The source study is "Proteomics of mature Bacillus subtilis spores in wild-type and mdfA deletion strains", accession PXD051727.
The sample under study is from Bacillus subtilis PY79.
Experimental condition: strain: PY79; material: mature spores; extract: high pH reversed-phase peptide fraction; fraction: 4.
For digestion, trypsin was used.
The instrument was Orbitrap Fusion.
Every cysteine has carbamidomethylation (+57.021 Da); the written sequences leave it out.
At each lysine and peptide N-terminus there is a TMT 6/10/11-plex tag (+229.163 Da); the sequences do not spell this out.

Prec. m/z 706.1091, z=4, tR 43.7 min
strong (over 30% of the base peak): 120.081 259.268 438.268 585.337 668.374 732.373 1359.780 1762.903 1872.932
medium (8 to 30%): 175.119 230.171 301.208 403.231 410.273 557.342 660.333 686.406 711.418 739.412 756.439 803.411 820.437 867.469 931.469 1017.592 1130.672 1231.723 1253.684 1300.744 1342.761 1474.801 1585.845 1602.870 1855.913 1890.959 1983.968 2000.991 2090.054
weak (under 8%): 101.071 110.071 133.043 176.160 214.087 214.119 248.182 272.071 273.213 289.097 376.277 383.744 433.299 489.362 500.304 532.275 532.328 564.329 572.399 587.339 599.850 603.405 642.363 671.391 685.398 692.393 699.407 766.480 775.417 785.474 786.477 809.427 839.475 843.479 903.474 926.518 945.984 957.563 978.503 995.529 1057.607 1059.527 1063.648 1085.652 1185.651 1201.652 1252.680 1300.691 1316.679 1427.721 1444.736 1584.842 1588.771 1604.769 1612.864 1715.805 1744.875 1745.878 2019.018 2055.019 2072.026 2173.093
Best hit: AHFM(+15.99)AQQCQDQTLKQELDR
Est. probability: 0.99
Error: +0.7 ppm | Explained intensity: 69% | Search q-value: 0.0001 | Protein: Uncharacterized protein YuzM (yuzM, C0H3R1) | Taxon: Bacillus subtilis | Residues the ladder does not order: L17-D18
Peaks accounted for: [(101.07, "imm. Q"), (110.07, "imm. H"), (120.08, "imm. F"), (133.04, "imm. C(cam)"), (175.12, "y1"), (230.17, "tag ion"), (273.21, "a1"), (289.10, "internal QC"), (301.21, "b1"), (403.23, "y3"), (410.27, "a2"), (438.27, "b2"), (532.28, "y4"), (557.34, "a3"), (572.40, "internal TLK"), (585.34, "b3"), (660.33, "y5"), (668.37, "b4-CH4SO"), (671.39, "y9-H2O^2"), (732.37, "b4"), (739.41, "b5-CH4SO"), (775.42, "a5"), (803.41, "b5"), (867.47, "b6-CH4SO"), (903.47, "a6"), (931.47, "b6"), (945.98, "y13^2"), (995.53, "b7-CH4SO"), (1017.59, "y6"), (1059.53, "b7"), (1130.67, "y7"), (1231.72, "y8"), (1342.76, "y9-NH3"), (1359.78, "y9"), (1474.80, "y10"), (1585.85, "y11-NH3"), (1602.87, "y11"), (1744.88, "y12-H2O"), (1745.88, "y12-NH3"), (1762.90, "y12"), (1890.96, "y13"), (2000.99, "y14-H2O"), (2019.02, "y14"), (2090.05, "y15"), (2173.09, "y16-CH4SO")]